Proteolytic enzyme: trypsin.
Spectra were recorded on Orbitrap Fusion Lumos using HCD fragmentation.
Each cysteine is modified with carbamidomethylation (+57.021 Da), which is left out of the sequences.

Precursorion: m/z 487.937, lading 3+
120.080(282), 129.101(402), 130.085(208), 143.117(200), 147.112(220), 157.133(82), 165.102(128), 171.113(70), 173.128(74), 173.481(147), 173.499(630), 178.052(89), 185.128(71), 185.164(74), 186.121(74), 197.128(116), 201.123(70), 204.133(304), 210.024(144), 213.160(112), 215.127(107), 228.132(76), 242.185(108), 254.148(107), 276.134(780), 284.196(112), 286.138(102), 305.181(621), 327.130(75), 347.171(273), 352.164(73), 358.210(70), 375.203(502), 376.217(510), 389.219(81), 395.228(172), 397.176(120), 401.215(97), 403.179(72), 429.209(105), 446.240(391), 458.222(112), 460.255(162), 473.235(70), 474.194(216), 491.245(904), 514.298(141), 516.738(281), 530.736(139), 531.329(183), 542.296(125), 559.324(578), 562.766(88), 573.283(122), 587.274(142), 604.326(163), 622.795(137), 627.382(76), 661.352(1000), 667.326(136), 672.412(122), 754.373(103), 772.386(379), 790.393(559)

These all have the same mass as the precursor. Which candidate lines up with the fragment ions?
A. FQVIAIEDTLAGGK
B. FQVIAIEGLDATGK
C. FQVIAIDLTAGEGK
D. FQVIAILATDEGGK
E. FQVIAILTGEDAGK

Select B (FQVIAIEGLDATGK).

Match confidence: confident, 99%
Fragment assignments: [(661.352, "y7+"), (491.245, "y5+"), (276.134, "b2+"), (305.181, "y3+"), (559.324, "b5+"), (790.393, "y8+"), (376.217, "y4+"), (375.203, "b3+"), (129.101, "y1-H2O+"), (772.386, "y8-H2O+"), (204.133, "y2+"), (120.080, "imm F"), (147.112, "y1+"), (130.085, "y1-NH3+"), (143.117, "GL-CO internal"), (531.329, "a5+"), (604.326, "y6+"), (542.296, "b5-NH3+"), (672.412, "b6+"), (213.160, "VI internal"), (284.196, "VIA internal"), (286.138, "GLD internal"), (157.133, "IA-CO internal"), (228.132, "QV internal"), (186.121, "y2-H2O+"), (185.164, "VI-CO internal"), (185.128, "IA internal"), (358.210, "y4-H2O+"), (473.235, "y5-H2O+"), (171.113, "GL internal")]